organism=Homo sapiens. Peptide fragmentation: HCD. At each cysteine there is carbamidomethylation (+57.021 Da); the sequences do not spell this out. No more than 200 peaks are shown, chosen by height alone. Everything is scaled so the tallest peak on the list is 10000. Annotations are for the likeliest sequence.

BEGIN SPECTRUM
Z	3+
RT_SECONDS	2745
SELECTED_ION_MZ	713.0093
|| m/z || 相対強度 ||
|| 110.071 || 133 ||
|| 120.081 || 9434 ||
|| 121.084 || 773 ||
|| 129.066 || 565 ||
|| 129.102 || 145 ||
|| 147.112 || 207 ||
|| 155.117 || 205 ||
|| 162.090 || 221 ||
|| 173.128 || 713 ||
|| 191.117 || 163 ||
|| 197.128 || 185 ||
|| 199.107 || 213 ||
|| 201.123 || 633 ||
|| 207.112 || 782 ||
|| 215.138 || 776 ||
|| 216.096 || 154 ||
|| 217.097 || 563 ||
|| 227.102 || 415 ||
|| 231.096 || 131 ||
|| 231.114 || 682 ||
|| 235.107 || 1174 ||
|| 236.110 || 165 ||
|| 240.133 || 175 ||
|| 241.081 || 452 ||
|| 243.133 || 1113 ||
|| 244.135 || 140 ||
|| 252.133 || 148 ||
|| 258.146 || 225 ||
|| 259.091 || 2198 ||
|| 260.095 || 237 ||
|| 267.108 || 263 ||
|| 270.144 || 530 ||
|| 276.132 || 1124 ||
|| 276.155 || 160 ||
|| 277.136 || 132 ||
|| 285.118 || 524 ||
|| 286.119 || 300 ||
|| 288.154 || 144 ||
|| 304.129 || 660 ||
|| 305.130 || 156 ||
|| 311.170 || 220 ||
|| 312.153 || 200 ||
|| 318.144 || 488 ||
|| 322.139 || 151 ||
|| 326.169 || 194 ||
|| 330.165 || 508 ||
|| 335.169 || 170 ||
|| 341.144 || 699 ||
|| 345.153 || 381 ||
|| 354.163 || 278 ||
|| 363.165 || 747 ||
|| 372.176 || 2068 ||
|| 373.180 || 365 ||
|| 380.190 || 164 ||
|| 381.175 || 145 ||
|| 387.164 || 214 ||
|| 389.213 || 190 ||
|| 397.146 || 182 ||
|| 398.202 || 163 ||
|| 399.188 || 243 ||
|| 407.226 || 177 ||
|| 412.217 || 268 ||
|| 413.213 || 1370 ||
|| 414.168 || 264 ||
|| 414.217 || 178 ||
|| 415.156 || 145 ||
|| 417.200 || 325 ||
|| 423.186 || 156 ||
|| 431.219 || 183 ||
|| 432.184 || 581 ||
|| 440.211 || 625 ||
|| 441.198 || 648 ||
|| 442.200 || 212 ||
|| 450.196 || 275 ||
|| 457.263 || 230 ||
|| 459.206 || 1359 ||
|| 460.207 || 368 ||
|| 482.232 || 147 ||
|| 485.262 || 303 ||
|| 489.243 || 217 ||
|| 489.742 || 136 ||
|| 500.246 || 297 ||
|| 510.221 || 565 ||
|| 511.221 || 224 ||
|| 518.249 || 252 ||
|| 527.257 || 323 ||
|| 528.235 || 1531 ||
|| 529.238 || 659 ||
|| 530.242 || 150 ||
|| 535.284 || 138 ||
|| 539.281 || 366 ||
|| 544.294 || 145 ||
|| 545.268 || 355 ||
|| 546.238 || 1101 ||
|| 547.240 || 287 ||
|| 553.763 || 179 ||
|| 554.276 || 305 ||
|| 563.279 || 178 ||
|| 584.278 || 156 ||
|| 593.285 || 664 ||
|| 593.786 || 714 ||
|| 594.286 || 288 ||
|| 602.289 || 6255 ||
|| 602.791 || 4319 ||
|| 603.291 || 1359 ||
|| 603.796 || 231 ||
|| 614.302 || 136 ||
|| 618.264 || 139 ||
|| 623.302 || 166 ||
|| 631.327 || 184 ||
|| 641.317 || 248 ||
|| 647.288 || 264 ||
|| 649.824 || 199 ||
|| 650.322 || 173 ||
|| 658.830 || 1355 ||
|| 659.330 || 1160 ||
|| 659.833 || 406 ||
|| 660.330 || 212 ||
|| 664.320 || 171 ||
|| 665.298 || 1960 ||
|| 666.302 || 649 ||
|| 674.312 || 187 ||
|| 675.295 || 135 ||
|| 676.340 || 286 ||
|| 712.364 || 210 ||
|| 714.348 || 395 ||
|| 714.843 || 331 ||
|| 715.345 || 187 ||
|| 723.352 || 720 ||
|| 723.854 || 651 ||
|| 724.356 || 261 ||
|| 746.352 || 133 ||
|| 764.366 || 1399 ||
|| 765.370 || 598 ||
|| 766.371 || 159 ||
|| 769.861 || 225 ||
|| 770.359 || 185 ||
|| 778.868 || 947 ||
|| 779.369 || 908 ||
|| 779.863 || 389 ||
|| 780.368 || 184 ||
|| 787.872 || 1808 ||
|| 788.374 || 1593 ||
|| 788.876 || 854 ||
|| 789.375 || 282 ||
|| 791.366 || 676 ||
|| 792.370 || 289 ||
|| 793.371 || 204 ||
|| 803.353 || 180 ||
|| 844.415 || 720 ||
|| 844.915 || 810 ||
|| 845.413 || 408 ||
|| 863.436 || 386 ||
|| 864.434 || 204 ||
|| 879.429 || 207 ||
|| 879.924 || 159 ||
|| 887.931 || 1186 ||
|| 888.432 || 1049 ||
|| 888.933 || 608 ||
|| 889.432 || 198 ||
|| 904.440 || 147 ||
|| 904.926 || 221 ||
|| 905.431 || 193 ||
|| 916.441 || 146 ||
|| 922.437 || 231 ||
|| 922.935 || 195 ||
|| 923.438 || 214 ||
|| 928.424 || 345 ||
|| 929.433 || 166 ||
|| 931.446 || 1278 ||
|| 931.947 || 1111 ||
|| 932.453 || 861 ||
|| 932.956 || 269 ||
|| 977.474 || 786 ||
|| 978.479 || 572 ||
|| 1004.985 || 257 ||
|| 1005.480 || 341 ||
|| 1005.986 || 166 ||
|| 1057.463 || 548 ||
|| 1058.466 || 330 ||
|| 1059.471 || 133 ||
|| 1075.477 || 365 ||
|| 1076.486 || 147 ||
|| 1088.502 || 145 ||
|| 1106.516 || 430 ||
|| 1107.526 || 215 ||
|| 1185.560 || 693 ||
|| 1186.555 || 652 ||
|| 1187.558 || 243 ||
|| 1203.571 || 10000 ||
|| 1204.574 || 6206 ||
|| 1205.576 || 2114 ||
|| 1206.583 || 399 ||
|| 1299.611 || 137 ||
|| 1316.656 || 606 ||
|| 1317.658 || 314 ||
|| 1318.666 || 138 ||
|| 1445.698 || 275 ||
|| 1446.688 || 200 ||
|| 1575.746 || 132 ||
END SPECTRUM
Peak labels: 110.071 -> H immonium; 120.081 -> F immonium; 121.084 -> F immonium isotope; 129.066 -> b2; 129.102 -> y1-H2O; 147.112 -> y1; 173.128 -> int. SI-CO; 199.107 -> int. PE-CO; 201.123 -> int. SI; 207.112 -> y3++; 215.138 -> int. IE-CO; 217.097 -> int. FS-H2O; 227.102 -> int. PE; 231.096 -> int. EE-CO; 235.107 -> int. FS; 236.110 -> int. FS isotope; 241.081 -> int. EE-H2O; 243.133 -> int. IE; 244.135 -> int. IE isotope; 258.146 -> y2-H2O; 259.091 -> int. EE; 260.095 -> int. EE isotope; 267.108 -> int. HE; 270.144 -> int. SSI-H2O; 276.132 -> b3; 276.155 -> y2; 277.136 -> b3 isotope; 288.154 -> int. SSI; 304.129 -> int. FSS-H2O; 305.130 -> int. FSS-H2O isotope; 312.153 -> int. SIE-H2O; 322.139 -> int. FSS; 330.165 -> int. SIE; 335.169 -> a4; 341.144 -> int. PEN; 345.153 -> b4-H2O; 354.163 -> int. IEE-H2O; 363.165 -> b4; 372.176 -> int. IEE; 373.180 -> int. IEE isotope; 413.213 -> y3; 414.217 -> y3 isotope; 432.184 -> b5-H2O; 440.211 -> int. PENV; 450.196 -> b5; 459.206 -> int. SIEE; 460.207 -> int. SIEE isotope; 485.262 -> int. IEEI; 489.243 -> y8++; 489.742 -> y8++ isotope; 528.235 -> y4; 529.238 -> y4 isotope; 530.242 -> y4 2nd isotope; 535.284 -> a6; 539.281 -> int. PENVV; 545.268 -> b6-H2O; 553.763 -> y9++; 563.279 -> b6; 593.285 -> y10-H2O++; 593.786 -> y10-H2O++ isotope; 594.286 -> y10-H2O++ 2nd isotope; 602.289 -> y10++; 602.791 -> y10++ isotope; 603.291 -> y10++ 2nd isotope; 603.796 -> y10++ 3rd isotope; 647.288 -> y5-H2O; 649.824 -> y11-H2O++; 650.322 -> y11-H2O++ isotope; 658.830 -> y11++; 659.330 -> y11++ isotope; 659.833 -> y11++ 2nd isotope; 660.330 -> y11++ 3rd isotope; 665.298 -> y5; 666.302 -> y5 isotope; 674.312 -> b7-H2O; 676.340 -> int. PENVVH; 723.352 -> y12++; 723.854 -> y12++ isotope; 724.356 -> y12++ 2nd isotope; 746.352 -> y6-H2O; 764.366 -> y6; 765.370 -> y6 isotope; 766.371 -> y6 2nd isotope; 778.868 -> y13-H2O++; 779.369 -> y13-H2O++ isotope; 779.863 -> y13-H2O++ 2nd isotope; 780.368 -> y13-H2O++ 3rd isotope; 787.872 -> y13++; 788.374 -> y13++ isotope; 788.876 -> y13++ 2nd isotope; 789.375 -> y13++ 3rd isotope; 803.353 -> b8-H2O; 844.415 -> y14++; 844.915 -> y14++ isotope; 845.413 -> y14++ 2nd isotope; 863.436 -> y7; 864.434 -> y7 isotope; 887.931 -> y15++; 888.432 -> y15++ isotope; 888.933 -> y15++ 2nd isotope; 889.432 -> y15++ 3rd isotope; 916.441 -> b9-H2O; 922.437 -> b17-H2O++; 922.935 -> b17-H2O++ isotope; 923.438 -> b17-H2O++ 2nd isotope; 977.474 -> y8; 978.479 -> y8 isotope; 1004.985 -> y17++; 1005.480 -> y17++ isotope; 1005.986 -> y17++ 2nd isotope; 1088.502 -> y9-H2O; 1106.516 -> y9; 1107.526 -> y9 isotope; 1185.560 -> y10-H2O; 1186.555 -> y10-H2O isotope; 1187.558 -> y10-H2O 2nd isotope; 1203.571 -> y10; 1204.574 -> y10 isotope; 1205.576 -> y10 2nd isotope; 1206.583 -> y10 3rd isotope; 1316.656 -> y11; 1317.658 -> y11 isotope; 1318.666 -> y11 2nd isotope; 1445.698 -> y12
Peptide: GAFSSIEEIPENVVHDHEK, 0.99
Mods: none | Elemental formula: C93H141N25O33 | Theoretical neutral mass: 2136.0124 Da | Precursor mass error: -2.9 ppm | Share of listed intensity explained: 82% | Backbone bonds with an ion: 17 of 18 | Organism: Homo sapiens | Neutral mass: 2136.006 Da | Stretches of unproven order: G1-A2